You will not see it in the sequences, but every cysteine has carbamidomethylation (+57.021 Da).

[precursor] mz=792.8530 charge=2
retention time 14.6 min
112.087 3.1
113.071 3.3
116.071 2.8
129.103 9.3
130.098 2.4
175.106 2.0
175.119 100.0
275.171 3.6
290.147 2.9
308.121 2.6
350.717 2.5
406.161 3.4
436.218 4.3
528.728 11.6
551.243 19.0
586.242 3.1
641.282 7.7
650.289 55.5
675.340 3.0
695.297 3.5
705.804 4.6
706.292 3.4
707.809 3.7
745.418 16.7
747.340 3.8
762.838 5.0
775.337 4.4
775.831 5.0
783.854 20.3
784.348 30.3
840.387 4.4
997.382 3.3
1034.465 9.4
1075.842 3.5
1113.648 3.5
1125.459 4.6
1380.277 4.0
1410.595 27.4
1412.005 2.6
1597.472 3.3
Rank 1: LGDKDAQCSGLQDR, carrying a sodium ion in place of a proton (+21.982 Da) at an undetermined site
Probability correct: 90%
Protein: Leucine-rich repeat-containing protein DDB_G0290503 isoform X1 (LOC106569441, A0ABM3CUI0)
Protein's organism: Salmo salar
Assignments: {"112.09": "imm(R-NH3)", "175.12": "y1", "290.15": "y2", "308.12": "b3", "436.22": "b4", "551.24": "b5", "675.34": "y6", "705.80": "b13++", "707.81": "y12++", "783.85": "precursor-H2O++", "784.35": "precursor-NH3++", "997.38": "b9", "1034.47": "y9", "1410.60": "b13"}

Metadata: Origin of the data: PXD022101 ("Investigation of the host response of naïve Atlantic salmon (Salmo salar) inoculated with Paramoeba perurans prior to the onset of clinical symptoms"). Species of origin: Salmo salar. Sample conditions: material: blood serum. Enzyme used for proteolysis: trypsin. Instrument = Q Exactive; fragmentation = HCD.